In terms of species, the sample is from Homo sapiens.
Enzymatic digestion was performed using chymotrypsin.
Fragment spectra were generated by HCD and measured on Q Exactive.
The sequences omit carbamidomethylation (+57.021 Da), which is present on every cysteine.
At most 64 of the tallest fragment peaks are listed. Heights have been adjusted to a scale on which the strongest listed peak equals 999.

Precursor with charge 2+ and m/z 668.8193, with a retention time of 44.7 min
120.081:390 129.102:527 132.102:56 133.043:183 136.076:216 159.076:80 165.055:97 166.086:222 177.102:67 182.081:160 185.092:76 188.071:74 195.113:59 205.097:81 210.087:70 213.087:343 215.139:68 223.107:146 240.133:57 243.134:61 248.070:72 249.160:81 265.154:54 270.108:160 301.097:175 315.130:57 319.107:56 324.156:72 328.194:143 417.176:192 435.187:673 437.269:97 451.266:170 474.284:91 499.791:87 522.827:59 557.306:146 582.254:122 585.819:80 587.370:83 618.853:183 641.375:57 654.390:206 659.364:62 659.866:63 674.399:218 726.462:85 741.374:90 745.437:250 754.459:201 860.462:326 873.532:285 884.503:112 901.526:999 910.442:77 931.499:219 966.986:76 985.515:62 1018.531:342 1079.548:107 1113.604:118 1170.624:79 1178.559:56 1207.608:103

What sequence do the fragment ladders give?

Neutral precursor mass: 1335.624 Da, from m/z 668.8193 at charge 2+.

y ions, from the C-terminus, starting at water plus a proton (19.018):
y1 205.097: +186.079 = W
y3 474.284: +269.187 = tentatively L/I + R, order unknown
y4 587.370: +113.086 = L/I
y5 674.399: +87.029 = S
y6 745.437: +71.038 = A
y7 860.462: +115.025 = D
y8 931.499: +71.037 = A
y9 1018.531: +87.032 = S
y10 1178.559: +160.028 = C(+57.02)
Subtract the last y ion from the whole peptide (MH+): 158.07 = tentatively A + S, or G + T, order unknown

Reading from the N-terminal end, the b series starts at a proton (1.007):
b2 159.076: +158.069 = tentatively A + S, or G + T, order unknown
b3 319.107: +160.031 = C(+57.02)

Sequence with mass gaps: <158.069>CSADASL<269.187>W. Leu and Ile weigh the same, so both are written L.

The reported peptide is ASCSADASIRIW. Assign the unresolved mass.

AS accounts for the 158.069 gap (calc. 158.069).
RI accounts for the 269.187 gap (calc. 269.185).
The whole peptide comes to 1335.624 Da, against 1335.624 measured.

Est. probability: 99%
Labelled peaks: 205.097 [y1]; 474.284 [y3]; 587.370 [y4]; 674.399 [y5]; 745.437 [y6]; 860.462 [y7]; 931.499 [y8]; 1018.531 [y9]; 1178.559 [y10]; 159.076 [b2]; 319.107 [b3]; 301.097 [b3-H2O]; 133.043 [imm. C(cam)]